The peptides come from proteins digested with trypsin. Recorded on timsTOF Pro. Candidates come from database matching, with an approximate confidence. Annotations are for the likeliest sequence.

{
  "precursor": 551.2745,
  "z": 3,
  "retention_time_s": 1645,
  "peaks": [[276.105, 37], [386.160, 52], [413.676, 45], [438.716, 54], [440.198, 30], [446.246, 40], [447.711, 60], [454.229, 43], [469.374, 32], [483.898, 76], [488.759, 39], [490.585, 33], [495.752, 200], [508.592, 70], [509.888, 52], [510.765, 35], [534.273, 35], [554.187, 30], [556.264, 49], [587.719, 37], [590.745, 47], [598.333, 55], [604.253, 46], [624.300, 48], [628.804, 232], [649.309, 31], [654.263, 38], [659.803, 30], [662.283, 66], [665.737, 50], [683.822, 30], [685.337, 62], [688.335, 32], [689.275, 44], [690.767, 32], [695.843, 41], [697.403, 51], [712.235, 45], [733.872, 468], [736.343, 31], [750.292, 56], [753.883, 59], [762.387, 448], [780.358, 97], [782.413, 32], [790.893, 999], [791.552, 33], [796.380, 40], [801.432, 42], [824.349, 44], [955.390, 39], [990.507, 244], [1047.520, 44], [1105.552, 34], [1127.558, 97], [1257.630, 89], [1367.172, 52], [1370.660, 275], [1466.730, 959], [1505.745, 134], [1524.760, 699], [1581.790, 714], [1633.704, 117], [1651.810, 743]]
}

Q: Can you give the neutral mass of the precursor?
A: Neutral mass: 1650.802 Da; formula: (m/z − 1.00728) × 3.

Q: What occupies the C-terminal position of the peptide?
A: That is lysine (K).

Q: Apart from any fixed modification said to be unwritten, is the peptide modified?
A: Yes. Modification entry: carbamidomethylation on C10.

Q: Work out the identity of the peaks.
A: 780.358 y6, 990.507 y8 +PL, 495.752 y8²⁺, 1127.558 y9 +H, 628.804 y10²⁺ +E, 685.337 y11²⁺ +L, 1466.730 y12 +P, 733.872 y12²⁺, 762.387 y13²⁺ +G, 508.592 y13³⁺, 790.893 y14²⁺ +G, 1505.745 b14, 438.716 y7-NH3²⁺, 753.883 y13-NH3²⁺, 1651.810 precursor

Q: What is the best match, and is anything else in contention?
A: AGGPLEHPLC[Carbamidomethyl]VTWSK
Probability: 99%
Alternatives: none close